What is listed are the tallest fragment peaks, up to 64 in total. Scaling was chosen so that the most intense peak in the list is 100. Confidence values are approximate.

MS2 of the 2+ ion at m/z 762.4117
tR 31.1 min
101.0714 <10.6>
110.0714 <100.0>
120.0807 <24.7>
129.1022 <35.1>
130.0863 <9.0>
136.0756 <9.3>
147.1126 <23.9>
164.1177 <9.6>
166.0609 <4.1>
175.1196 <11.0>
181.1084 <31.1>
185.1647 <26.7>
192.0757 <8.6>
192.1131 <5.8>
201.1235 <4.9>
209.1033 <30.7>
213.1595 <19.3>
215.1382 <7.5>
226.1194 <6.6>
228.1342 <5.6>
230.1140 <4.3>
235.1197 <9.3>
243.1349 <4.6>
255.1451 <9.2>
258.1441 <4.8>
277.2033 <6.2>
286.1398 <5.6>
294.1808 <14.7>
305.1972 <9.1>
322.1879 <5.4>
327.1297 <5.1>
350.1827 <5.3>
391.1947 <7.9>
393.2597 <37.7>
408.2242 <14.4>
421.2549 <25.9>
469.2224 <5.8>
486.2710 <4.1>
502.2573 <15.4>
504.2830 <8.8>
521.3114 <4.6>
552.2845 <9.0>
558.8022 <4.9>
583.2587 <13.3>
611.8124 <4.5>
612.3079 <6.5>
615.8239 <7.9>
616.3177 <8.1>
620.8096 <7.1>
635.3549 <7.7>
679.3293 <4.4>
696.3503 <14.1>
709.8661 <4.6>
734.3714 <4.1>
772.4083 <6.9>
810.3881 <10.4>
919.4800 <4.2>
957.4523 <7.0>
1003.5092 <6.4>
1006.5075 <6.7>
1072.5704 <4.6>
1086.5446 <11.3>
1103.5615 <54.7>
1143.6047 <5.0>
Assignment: VIAHPSFHNINFK
Estimated probability: 99%
Precursor error: +2.9 ppm
Intensity explained: 76%
Bonds covered: 11 of 12
Source protein: Transcription elongation factor SPT6 (SUPT6H, Q7KZ85)
Order not fixed by the main ion series: V1-I2
Fragment ions:
- Imm-H, 110.0714
- Imm-F, 120.0807
- y1-H2O, 129.1022
- y1-NH3, 130.0863
- y1, 147.1126
- AH-CO internal, 181.1084
- a2, 185.1647
- AH internal, 209.1033
- b2, 213.1595
- NI internal, 228.1342
- HP internal, 235.1197
- y2, 294.1808
- IAH internal, 322.1879
- y3-NH3, 391.1947
- a4, 393.2597
- y3, 408.2242
- b4, 421.2549
- HPSF internal, 469.2224
- b9++, 502.2573
- y4-NH3, 504.2830
- y4, 521.3114
- y9++, 552.2845
- b10++, 558.8022
- PSFHN internal, 583.2587
- y10-H2O++, 611.8124
- b11++, 615.8239
- y10++, 620.8096
- y5, 635.3549
- PSFHNI internal, 696.3503
- y6, 772.4083
- y7, 919.4800
- b9, 1003.5092
- y8, 1006.5075
- y9-NH3, 1086.5446
- y9, 1103.5615

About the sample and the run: Organism: Homo sapiens. Recorded for this sample: run type: fraction series; strain: MHCC97H; material: cells; health: hepatocellular carcinoma; method: Q Exactive, data-dependent LC-MS/MS. Precursor fragmentation: HCD.